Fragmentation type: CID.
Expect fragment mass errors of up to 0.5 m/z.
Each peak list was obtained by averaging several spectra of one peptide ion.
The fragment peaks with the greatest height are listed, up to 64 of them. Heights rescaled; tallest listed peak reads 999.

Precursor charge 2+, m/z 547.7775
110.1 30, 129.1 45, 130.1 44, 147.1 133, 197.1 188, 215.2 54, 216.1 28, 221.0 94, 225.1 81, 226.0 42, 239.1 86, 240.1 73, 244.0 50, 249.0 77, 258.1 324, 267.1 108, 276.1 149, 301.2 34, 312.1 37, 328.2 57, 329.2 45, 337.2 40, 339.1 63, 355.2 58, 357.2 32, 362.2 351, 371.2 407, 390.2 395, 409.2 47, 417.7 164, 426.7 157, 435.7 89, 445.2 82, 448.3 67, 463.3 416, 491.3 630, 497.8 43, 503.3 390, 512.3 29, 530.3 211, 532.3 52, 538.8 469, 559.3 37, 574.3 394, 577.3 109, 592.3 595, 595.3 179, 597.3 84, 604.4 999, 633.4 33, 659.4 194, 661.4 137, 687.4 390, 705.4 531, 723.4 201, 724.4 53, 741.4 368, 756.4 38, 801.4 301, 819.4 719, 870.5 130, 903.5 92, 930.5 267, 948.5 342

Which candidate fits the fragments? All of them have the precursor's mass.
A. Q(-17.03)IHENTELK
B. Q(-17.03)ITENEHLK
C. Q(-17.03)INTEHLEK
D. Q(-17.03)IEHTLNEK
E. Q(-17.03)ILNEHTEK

D. Matched b and y fragment ions: 9 for A, 6 for B, 10 for C, 15 for D and 8 for E.

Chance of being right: 99%
Marked peaks: 147.1: y1+; 276.1: y2+; 390.2: y3+; 503.3: y4+; 604.4: y5+; 741.4: y6+; 371.2: y6++; 870.5: y7+; 435.7: y7++; 225.1: b2+; 491.3: b4+; 592.3: b5+; 705.4: b6+; 819.4: b7+; 948.5: b8+; 129.1: y1-H2O+; 723.4: y6-H2O+; 426.7: y7-H2O++; 337.2: b3-NH3+; 574.3: b5-H2O+; 687.4: b6-H2O+; 801.4: b7-H2O+; 930.5: b8-H2O+; 197.1: a2+; 538.8: p-H2O++; 110.1: imm. H